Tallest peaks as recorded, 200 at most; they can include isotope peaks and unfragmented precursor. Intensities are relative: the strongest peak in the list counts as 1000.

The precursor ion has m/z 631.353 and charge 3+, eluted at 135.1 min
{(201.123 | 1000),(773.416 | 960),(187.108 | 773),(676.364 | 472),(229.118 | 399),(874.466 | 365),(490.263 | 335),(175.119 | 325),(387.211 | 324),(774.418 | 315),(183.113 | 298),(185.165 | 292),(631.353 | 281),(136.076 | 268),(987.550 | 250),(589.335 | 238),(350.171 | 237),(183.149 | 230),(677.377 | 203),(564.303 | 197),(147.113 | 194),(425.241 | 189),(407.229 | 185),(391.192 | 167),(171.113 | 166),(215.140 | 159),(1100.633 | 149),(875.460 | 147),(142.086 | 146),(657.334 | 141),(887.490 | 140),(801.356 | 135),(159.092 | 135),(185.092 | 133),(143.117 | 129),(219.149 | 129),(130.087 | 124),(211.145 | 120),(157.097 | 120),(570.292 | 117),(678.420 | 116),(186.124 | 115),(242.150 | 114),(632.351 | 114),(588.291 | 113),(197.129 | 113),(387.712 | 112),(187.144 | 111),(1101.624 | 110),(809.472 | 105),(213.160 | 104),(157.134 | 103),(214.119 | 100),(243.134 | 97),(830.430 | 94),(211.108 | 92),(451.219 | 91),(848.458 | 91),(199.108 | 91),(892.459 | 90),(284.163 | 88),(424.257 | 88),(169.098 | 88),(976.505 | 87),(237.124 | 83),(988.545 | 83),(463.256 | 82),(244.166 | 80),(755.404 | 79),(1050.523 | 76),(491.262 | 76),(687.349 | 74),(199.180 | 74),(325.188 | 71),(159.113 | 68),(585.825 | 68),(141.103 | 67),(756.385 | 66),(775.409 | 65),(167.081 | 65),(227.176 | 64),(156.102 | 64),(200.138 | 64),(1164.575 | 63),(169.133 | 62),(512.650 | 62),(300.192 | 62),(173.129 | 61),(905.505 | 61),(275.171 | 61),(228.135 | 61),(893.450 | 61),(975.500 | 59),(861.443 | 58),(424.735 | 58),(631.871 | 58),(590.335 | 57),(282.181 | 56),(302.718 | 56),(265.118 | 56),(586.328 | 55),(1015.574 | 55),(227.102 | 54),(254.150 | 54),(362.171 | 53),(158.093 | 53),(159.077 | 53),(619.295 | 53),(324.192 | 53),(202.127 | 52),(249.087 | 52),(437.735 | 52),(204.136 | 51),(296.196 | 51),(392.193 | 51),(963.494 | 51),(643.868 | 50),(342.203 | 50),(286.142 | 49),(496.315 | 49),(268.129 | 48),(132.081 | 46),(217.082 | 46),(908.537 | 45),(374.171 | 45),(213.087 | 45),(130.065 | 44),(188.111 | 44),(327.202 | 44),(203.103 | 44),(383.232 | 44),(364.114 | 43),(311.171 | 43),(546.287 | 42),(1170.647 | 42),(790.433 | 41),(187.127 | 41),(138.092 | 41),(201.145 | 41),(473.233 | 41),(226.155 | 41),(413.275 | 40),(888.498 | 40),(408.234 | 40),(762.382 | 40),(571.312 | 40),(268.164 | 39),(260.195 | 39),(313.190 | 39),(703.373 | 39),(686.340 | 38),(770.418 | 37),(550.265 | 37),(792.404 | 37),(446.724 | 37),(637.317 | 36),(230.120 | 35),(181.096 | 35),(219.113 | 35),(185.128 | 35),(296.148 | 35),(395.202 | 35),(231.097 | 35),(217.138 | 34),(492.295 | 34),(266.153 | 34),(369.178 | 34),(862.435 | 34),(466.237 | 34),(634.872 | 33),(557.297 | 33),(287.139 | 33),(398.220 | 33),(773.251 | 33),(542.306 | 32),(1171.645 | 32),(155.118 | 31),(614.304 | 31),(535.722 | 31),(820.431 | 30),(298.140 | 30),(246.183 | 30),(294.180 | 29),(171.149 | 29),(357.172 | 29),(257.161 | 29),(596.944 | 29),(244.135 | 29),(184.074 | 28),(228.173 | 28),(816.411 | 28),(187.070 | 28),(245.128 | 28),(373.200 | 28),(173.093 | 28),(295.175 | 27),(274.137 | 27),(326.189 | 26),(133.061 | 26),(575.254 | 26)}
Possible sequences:
1) EVITYK[+58.0055]LITPSVVSER (favoured, 75%)
Precursor neutral mass: 1891.037 Da
Fragment annotation: y1 = 175.119; y3 = 391.192; y4 = 490.263; y5 = 589.335; y6 = 676.364; y7 = 773.416; y7(2+) = 387.211; y8 = 874.466; y8(2+) = 437.735; y9 = 987.550; y10 = 1100.633; y11(2+) = 643.868; b2 = 229.118; b3 = 342.203; b7 = 905.505; y1-NH3 = 158.093; y2-NH3 = 287.139; y3-NH3 = 374.171; y4-NH3 = 473.233; y4-NH3(2+) = 237.124; y7-H2O = 755.404; y7-NH3 = 756.385; y10-NH3(2+) = 542.306; y11-H2O(2+) = 634.872; b2-H2O = 211.108; b3-H2O = 324.192; b4-H2O = 425.241; b7-H2O = 887.490; a2 = 201.123; prec(3+) = 631.353; internal PS-CO = 157.097; internal SV-CO = 159.113; internal PS-H2O = 167.081; internal SV-H2O = 169.098; internal TP-CO = 171.113; internal TP-H2O = 181.096; internal PS = 185.092; internal VI-CO = 185.165; internal SV = 187.108; internal IT-CO = 187.144; internal IT-H2O = 197.129; internal TP = 199.108; internal LI-CO = 199.180; internal VI = 213.160; internal IT = 215.140; internal SE = 217.082; internal LI = 227.176; internal TY = 265.118; internal TPS-H2O = 268.129; internal PSV = 284.163; internal TPS = 286.142; internal K[+58.0055]L = 300.192; internal YK[+58.0055] = 350.171; internal PSVV = 383.232; internal K[+58.0055]LI = 413.275; internal TYK[+58.0055] = 451.219; internal YK[+58.0055]L = 463.256; internal ITYK[+58.0055] = 564.303; imm Y = 136.076; internal SV 13C = 188.111; a2 13C = 202.127; b2 13C = 230.120; y7(2+) 13C = 387.712; y3 13C = 392.193; y4 13C = 491.262; y5 13C = 590.335; y7 13C = 774.418; b7-H2O 13C = 888.498; y9 13C = 988.545

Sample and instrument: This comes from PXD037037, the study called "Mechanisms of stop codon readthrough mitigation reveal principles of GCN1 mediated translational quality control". The study covers Caenorhabditis elegans and Homo sapiens. Enzyme: trypsin. Mass spectrometer: Q Exactive HF. Fragmentation method: HCD.